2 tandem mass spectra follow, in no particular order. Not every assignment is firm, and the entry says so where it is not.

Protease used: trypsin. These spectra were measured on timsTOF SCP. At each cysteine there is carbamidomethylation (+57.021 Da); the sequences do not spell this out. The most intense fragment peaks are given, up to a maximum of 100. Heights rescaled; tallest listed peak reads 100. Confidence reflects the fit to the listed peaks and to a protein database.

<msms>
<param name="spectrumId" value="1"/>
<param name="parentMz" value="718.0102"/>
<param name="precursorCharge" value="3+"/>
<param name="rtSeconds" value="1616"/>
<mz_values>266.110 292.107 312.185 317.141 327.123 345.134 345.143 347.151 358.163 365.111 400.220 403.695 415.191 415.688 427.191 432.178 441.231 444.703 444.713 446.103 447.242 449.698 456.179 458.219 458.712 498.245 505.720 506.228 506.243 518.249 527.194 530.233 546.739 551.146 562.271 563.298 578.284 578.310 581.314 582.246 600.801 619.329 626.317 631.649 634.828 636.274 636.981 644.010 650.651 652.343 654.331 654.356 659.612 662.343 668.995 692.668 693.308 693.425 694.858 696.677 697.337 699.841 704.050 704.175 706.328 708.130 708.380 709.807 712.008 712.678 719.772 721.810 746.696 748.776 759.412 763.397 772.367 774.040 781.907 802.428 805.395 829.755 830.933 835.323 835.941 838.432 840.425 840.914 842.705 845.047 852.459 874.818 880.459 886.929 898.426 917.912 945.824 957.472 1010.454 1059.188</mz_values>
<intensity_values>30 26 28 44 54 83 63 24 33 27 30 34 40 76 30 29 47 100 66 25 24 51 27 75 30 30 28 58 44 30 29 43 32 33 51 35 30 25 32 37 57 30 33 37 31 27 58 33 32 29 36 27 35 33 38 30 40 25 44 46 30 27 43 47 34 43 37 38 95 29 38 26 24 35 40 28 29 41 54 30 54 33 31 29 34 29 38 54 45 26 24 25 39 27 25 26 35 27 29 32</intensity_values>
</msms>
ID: [Acetyl]-SNTQAERSIIGM[Oxidation]IDM[Oxidation]FHK
Match probability: 90%
Competing matches: [Acetyl]-SNTQAERSIIGM[Oxidation]IDMFH[Oxidation]K - 5%
Observed mass: 2151.009 Da
Explained peaks (top candidate): 578.284: y4+, 693.308: y5+, 347.151: y5++, 403.695: y6++, 1010.454: y8+, 505.720: y8++, 562.271: y9++, 662.343: y11++, 840.425: y14++, 636.981: y16+++, 345.143: b3+, 415.191: b7++, 458.712: b8++, 327.123: b3-H2O+, 456.179: b4-NH3+, 449.698: b8-H2O++, 506.243: b9-H2O++, 317.141: a3+, 696.677: precursor-CH4SO+++, 712.008: precursor-H2O+++

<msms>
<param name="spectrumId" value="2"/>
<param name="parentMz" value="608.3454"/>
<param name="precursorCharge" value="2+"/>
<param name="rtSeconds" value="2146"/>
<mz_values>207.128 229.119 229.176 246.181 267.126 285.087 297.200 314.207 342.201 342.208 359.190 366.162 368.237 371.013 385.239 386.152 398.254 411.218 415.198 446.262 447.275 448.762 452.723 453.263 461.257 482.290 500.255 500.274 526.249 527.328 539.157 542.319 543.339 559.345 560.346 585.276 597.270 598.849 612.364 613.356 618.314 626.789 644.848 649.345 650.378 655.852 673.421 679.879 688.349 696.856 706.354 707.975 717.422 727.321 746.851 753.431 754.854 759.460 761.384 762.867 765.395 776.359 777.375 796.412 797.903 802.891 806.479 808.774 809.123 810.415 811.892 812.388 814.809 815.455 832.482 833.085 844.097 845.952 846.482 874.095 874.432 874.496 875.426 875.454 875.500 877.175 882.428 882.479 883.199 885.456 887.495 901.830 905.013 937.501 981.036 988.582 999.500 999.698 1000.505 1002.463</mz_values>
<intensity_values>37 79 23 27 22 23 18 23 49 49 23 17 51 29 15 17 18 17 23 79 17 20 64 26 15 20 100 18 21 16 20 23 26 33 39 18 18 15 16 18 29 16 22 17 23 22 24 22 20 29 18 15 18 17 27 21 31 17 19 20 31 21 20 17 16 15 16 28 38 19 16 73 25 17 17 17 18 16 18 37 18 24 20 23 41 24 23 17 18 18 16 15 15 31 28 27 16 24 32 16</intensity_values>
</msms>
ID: EVIDSIIK[Acetyl]EK
Match probability: 50%
Competing matches: EVIDSIIKEK[Acetyl] - 5%; something else - 45%
Observed mass: 1214.676 Da
Explained peaks (top candidate): 446.262: y3+, 559.345: y4+, 759.460: y6+, 874.496: y7+, 229.119: b2+, 342.201: b3+, 542.319: y4-NH3+, 526.249: b5-H2O+, 314.207: a3+